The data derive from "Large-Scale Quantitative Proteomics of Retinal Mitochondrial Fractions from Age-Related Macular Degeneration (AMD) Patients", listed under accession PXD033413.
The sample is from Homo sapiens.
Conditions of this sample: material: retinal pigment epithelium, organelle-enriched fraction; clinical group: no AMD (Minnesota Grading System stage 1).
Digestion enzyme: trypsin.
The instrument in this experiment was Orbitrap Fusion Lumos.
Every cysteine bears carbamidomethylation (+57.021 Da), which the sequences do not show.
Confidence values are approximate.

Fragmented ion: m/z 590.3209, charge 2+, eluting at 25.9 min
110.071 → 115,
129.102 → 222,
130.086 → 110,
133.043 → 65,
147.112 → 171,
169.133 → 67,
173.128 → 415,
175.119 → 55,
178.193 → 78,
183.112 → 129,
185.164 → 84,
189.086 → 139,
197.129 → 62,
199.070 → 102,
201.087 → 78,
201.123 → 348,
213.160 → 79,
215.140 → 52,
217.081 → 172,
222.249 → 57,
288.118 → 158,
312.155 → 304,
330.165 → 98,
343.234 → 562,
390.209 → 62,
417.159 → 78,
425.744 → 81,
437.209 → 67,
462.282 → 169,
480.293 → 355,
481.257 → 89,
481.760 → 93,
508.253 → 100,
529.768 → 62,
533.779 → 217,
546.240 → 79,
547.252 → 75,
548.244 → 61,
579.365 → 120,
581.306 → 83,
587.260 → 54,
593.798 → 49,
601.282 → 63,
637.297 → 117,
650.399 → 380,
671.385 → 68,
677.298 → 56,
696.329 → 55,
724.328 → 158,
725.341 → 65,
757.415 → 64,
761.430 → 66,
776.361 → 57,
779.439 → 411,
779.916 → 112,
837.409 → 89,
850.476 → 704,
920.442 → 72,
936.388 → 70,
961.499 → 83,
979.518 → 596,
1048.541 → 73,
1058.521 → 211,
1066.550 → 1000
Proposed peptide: ISEAEAVHPVK (prob. 99%)
Modified residues: none
Monoisotopic mass: 1178.6295 Da
Intensity explained: 77%
Backbone bonds with an ion: 9 of 10
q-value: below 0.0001
From protein: Malonyl-CoA decarboxylase, mitochondrial (MLYCD, O95822)
Residues: 212-222
Protein's organism: Homo sapiens
Precursor neutral mass: 1178.627 Da
Fragment matches:
mz,ion
110.071,immonium H
129.102,y1-H2O
130.086,y1-NH3
147.112,y1
169.133,internal PV-CO
173.128,a2
183.112,b2-H2O
189.086,internal SE-CO
197.129,internal PV
199.070,internal SE-H2O
201.087,internal EA
201.123,b2
217.081,internal SE
288.118,internal SEA
312.155,b3-H2O
330.165,b3
343.234,y3
417.159,internal SEAE
425.744,y8++
462.282,y4-H2O
480.293,y4
481.257,y9-H2O++
481.760,y9-H2O++ isotope
533.779,y10++
579.365,y5
601.282,b6
650.399,y6
761.430,y7-H2O
779.439,y7
837.409,b8
850.476,y8
979.518,y9
1048.541,y10-H2O
1066.550,y10